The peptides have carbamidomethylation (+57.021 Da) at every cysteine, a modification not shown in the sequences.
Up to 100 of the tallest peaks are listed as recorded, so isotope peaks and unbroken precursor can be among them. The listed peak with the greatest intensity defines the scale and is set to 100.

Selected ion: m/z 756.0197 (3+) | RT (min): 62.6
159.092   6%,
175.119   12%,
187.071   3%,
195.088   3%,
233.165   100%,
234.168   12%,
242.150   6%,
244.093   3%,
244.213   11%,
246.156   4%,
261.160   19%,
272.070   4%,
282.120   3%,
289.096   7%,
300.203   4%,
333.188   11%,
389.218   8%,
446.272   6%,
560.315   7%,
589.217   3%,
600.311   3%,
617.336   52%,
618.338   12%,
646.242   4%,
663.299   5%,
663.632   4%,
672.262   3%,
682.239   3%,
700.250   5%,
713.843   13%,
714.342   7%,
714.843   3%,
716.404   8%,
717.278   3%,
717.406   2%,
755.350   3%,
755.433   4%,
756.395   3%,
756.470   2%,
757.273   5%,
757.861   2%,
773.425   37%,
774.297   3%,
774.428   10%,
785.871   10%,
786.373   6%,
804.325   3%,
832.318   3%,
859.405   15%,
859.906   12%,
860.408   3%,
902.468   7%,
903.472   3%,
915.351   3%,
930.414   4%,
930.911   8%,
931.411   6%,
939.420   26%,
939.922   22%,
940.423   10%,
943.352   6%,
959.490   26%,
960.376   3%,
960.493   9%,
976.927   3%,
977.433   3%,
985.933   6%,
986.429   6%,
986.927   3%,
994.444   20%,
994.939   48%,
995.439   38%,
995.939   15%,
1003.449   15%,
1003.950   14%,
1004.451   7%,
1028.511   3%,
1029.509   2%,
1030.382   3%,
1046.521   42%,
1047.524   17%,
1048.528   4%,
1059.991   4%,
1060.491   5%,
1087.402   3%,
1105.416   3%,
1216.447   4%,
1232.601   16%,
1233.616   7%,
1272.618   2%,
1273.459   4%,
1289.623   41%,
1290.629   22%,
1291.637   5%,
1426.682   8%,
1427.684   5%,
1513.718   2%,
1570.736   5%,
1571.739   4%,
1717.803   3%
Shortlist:
#1 FIQCFGSHGWSGEGVGNLSAR, 99%
Modifications: only the fixed ones
Formula: C99H144N30O30S
Calculated mass: 2265.0385 Da
Error: -0.6 ppm
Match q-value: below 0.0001
Species: Entamoeba histolytica
Neutral mass: 2265.037 Da
Annotation: {"159.092": "immonium W", "175.119": "y1+", "187.071": "int(GE)", "195.088": "int(HG)", "233.165": "a2+", "234.168": "a2+ iso1", "242.150": "int(IQ)", "244.093": "int(GEG)", "246.156": "y2+", "261.160": "b2+", "282.120": "int(GSH)", "289.096": "int(QC)", "333.188": "y3+", "389.218": "b3+", "446.272": "y4+", "560.315": "y5+", "600.311": "y6-NH3+", "617.336": "y6+", "618.338": "y6+ iso1", "713.843": "y14++", "714.342": "y14++ iso1", "714.843": "y14++ iso2", "716.404": "y7+", "717.406": "y7+ iso1", "773.425": "y8+", "774.428": "y8+ iso1", "785.871": "y16++", "786.373": "y16++ iso1", "859.405": "y17++", "859.906": "y17++ iso1", "860.408": "y17++ iso2", "902.468": "y9+", "903.472": "y9+ iso1", "930.414": "y18-H2O++", "930.911": "y18-NH3++", "931.411": "y18-NH3++ iso1", "939.420": "y18++", "939.922": "y18++ iso1", "940.423": "y18++ iso2", "959.490": "y10+", "960.493": "y10+ iso1", "994.444": "y19-H2O++", "994.939": "y19-NH3++", "995.439": "y19-NH3++ iso1", "995.939": "y19-NH3++ iso2", "1003.449": "y19++", "1003.950": "y19++ iso1", "1004.451": "y19++ iso2", "1028.511": "y11-H2O+", "1029.509": "y11-H2O+ iso1", "1046.521": "y11+", "1047.524": "y11+ iso1", "1048.528": "y11+ iso2", "1059.991": "y20++", "1060.491": "y20++ iso1", "1232.601": "y12+", "1289.623": "y13+", "1290.629": "y13+ iso1", "1291.637": "y13+ iso2", "1426.682": "y14+", "1427.684": "y14+ iso1", "1513.718": "y15+", "1570.736": "y16+", "1571.739": "y16+ iso1", "1717.803": "y17+"}

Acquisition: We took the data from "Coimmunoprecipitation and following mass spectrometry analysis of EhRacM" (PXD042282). The sample originates from Entamoeba histolytica HM-1:IMSS. Sample details: strain: HM-1:IMSS; material: trophozoites; genotype: empty vector (pEhEx-HA mock); treatment: DSP crosslinking; medium: BIS medium; extract: anti-HA co-immunoprecipitation eluate. Peptides were generated by digestion with trypsin. These spectra were measured on Orbitrap Fusion Lumos.